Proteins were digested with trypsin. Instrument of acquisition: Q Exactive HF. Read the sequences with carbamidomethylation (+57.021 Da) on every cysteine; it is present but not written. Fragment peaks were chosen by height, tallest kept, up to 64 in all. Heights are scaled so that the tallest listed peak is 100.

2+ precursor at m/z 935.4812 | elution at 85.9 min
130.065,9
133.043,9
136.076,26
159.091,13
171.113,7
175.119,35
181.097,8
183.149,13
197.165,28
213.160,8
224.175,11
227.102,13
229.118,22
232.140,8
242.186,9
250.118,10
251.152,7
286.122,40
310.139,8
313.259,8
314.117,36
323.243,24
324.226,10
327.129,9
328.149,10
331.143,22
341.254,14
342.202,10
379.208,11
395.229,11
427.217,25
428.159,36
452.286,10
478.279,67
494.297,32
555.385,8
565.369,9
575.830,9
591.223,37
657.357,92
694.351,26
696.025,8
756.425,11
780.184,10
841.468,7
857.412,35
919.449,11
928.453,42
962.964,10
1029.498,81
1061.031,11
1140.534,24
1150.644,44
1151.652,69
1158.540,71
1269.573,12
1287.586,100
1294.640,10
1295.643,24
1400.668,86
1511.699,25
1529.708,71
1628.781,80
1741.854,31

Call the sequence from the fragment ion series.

The neutral mass calculated from the precursor m/z 935.4812 and charge 2+ is 1868.948 Da.

The y ladder begins at 19.018 (water plus a proton) and is read from the C-terminus:
y1 175.119: +156.101 = R
y2 232.140: +57.021 = G
y3 379.208: +147.068 = F
y4 478.279: +99.071 = V
y6 694.351: +216.072 = a gap that may be D + T, or E + S (this step gives no order)
y7 857.412: +163.061 = Y
y8 928.453: +71.041 = A
y9 1029.498: +101.045 = T
y10 1158.540: +129.042 = E
y11 1287.586: +129.046 = E
y12 1400.668: +113.082 = L/I
y13 1529.708: +129.040 = E
y14 1628.781: +99.073 = V
y15 1741.854: +113.073 = L/I
From the end of the y ladder to the whole peptide (MH+): 128.10 = K

b ladder as read from the N-terminus, with a proton (1.007) as the base:
b2 242.186: +241.179 = a gap that may be K + L/I (this step gives no order)
b3 341.254: +99.068 = V
b ion 841.468: +500.214 = unidentified residues

Partial sequence: KLVELEETAY<gap 216.072>VFGR. Mass does not tell L from I, so L stands for either.

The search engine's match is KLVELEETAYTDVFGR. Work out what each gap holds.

216.072 Da is TD, whose residues add up to 216.075.
The whole peptide comes to 1868.952 Da, against 1868.948 measured.

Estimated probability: 0.99
Annotation:
immonium Y: 136.076
y1: 175.119
int(LV): 213.160
b2-H2O: 224.175
int(VE): 229.118
y2: 232.140
b2: 242.186
a3: 313.259
b3-H2O: 323.243
b3-NH3: 324.226
b3: 341.254
int(LVE): 342.202
y3: 379.208
b4-H2O: 452.286
y4: 478.279
b5-H2O: 565.369
y6: 694.351
b7: 841.468
y7: 857.412
y8: 928.453
y9: 1029.498
y10-H2O: 1140.534
y10: 1158.540
y11-H2O: 1269.573
y11: 1287.586
y12: 1400.668
y13-H2O: 1511.699
y13: 1529.708
y14: 1628.781
y15: 1741.854